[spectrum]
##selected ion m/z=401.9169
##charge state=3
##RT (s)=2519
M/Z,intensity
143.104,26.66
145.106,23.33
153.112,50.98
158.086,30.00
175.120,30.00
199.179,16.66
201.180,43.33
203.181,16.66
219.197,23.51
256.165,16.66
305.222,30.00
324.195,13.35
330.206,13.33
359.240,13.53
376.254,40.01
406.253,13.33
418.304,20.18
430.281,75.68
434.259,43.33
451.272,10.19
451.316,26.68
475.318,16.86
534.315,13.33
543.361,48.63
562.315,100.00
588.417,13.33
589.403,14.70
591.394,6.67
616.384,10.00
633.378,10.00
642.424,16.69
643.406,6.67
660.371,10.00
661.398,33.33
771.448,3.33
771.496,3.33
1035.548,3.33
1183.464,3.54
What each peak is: 175.12 -> y1+ | 256.17 -> IAA internal | 359.24 -> y3+ | 406.25 -> a1+ | 430.28 -> y4+ | 434.26 -> b1+ | 534.32 -> a2+ | 543.36 -> y5+ | 562.32 -> b2+ | 633.38 -> a3+ | 642.42 -> y6+
Shortlist:
* [iTRAQ8plex]-EQVIAALR: almost certain, 99%
PTMs: an iTRAQ 8-plex tag on the N-terminus
Calculated mass: 1202.7290 Da
Mass error: -0.1 ppm
Matched intensity: 43%
Bonds covered: 6 of 7
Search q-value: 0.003
Organism: Homo sapiens
Measured neutral mass: 1202.729 Da

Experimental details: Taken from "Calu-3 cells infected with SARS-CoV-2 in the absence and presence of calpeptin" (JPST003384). Organism: Homo sapiens. Enzyme: trypsin. Instrument of acquisition: TripleTOF 5600.